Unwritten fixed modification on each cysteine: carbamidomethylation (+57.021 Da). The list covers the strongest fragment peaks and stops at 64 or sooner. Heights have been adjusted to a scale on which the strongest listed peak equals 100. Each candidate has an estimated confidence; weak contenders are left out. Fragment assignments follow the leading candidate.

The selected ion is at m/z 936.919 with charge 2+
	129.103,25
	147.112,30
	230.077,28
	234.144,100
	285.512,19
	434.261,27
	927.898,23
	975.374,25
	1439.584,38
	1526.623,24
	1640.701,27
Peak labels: 147.112: y1, 234.144: y2, 434.261: y4, 975.374: b8, 1439.584: b12, 1526.623: b13, 129.103: y1-H2O, 927.898: parent-H2O 2+
Plausible peptides:
1. GLCRDEEDTSFESLSK, 90%
Theoretical neutral mass: 1871.8207 Da
Matched intensity: 80%
Bonds covered: 5 of 15
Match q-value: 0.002
Taxon: Homo sapiens
Order taken from the database: G1-D8, T9-E12

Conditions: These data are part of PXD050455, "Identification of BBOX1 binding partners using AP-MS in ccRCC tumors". The sample is from Homo sapiens. The sample: material: cell-derived xenograft tumor; extract: HA-agarose immunoprecipitate, tryptic digest. The digestion used trypsin. How were the spectra acquired? On Q Exactive HF, using HCD.